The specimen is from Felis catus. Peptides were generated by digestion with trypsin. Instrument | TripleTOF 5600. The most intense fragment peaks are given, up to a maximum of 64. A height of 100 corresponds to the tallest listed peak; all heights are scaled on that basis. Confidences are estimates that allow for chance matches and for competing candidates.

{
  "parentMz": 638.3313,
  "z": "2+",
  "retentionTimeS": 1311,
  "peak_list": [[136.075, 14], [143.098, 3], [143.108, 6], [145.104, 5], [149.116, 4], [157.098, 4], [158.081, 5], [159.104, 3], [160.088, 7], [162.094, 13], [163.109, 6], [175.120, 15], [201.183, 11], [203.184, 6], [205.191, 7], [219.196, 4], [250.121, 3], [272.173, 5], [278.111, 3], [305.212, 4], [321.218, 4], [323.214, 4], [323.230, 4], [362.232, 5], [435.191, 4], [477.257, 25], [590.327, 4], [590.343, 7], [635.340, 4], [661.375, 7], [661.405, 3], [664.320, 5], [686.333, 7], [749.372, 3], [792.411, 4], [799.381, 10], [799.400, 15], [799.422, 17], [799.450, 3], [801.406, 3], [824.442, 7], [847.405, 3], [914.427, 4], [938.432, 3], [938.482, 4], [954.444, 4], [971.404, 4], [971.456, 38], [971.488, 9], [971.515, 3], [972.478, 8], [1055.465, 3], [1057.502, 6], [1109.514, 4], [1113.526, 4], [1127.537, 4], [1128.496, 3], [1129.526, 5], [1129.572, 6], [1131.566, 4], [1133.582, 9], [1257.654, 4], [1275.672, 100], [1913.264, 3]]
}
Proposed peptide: (+304.21)-GDLAYNYR, very high, 99%
Precursor mass error: -6.4 ppm
Share of listed intensity explained: 23%
Bond coverage: 7 of 7
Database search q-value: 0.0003
Observed mass: 1274.648 Da
Peaks accounted for: 175.120 = y(1)+, 686.333 = y(5)+, 799.400 = y(6)+, 914.427 = y(7)+, 362.232 = b(1)+, 477.257 = b(2)+, 590.343 = b(3)+, 661.375 = b(4)+, 824.442 = b(5)+, 938.482 = b(6)+, 435.191 = y(3)-NH3+, 136.075 = imm(Y), 305.212 = intact tag